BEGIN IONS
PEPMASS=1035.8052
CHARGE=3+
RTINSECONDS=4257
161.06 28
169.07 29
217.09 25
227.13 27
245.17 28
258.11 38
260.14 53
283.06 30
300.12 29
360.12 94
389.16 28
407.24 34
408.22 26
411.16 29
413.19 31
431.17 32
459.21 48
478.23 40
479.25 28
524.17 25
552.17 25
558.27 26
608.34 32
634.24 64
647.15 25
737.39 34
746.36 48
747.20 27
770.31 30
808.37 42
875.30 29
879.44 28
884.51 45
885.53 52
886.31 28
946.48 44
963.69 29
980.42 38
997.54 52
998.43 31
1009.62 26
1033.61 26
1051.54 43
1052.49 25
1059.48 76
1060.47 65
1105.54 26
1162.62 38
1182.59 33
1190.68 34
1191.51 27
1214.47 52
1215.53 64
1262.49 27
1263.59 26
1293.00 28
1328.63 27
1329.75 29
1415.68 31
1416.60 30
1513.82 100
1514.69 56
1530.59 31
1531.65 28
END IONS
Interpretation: unassigned

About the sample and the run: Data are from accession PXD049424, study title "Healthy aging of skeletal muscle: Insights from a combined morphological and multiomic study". The sample material stems from Homo sapiens. The sample: material: skeletal muscle biopsy; clinical group: healthy (no neuromuscular disorder); extract: whole tissue protein lysate, tryptic digest. Proteolysis was carried out with trypsin. Run on Orbitrap Fusion Lumos, fragmented with HCD. The fragment scans are low resolution (about ±0.5 m/z).